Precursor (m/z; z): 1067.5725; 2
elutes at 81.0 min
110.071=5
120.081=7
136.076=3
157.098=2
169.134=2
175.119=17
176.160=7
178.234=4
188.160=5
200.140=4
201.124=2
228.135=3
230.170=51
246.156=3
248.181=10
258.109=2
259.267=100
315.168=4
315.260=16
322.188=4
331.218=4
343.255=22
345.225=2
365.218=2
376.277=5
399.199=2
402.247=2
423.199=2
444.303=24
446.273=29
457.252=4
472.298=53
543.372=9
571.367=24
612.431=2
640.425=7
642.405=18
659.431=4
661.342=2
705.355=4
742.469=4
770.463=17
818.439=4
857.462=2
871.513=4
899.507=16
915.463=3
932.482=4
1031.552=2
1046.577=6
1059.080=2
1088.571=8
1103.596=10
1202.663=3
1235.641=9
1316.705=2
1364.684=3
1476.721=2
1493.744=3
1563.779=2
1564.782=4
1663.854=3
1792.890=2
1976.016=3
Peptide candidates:
1. [TMT6plex]-LEVAQEFGVNLGSDTVAR: 0.99
Molecular formula: C90[13C]4H153N24[15N]O31; Calculated monoisotopic mass: 2133.1269 Da; Precursor mass error: +1.7 ppm; Matched intensity: 67%; Bond coverage: 15 of 17; Source protein: Small, acid-soluble spore protein D (sspD, P04833); Organism: Bacillus subtilis; Neutral mass: 2133.130 Da
What each peak is:
immonium F	120.081
internal-GV	157.098
y(1)	175.119
internal-NL-CO	200.140
internal-TV	201.124
internal-NL	228.135
whole tag	230.170
y(2)	246.156
internal-QE	258.109
a(1)	315.260
b(1)	343.255
y(3)	345.225
a(2)	444.303
y(4)	446.273
b(2)	472.298
a(3)	543.372
b(3)	571.367
b(4)	642.405
y(7)	705.355
a(5)	742.469
b(5)	770.463
y(8)	818.439
a(6)	871.513
b(6)	899.507
y(9)-NH3	915.463
y(9)	932.482
y(10)	1031.552
b(7)	1046.577
y(11)	1088.571
b(8)	1103.596
b(9)	1202.663
y(12)	1235.641
b(10)	1316.705
y(13)	1364.684
y(15)	1563.779
y(15) iso1	1564.782

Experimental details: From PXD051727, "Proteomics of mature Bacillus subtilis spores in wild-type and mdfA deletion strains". Species: Bacillus subtilis PY79. Conditions of this sample: strain: PY79; material: mature spores; extract: high pH reversed-phase peptide fraction; fraction: 4. For digestion, trypsin was used. MS/MS acquired on Orbitrap Fusion.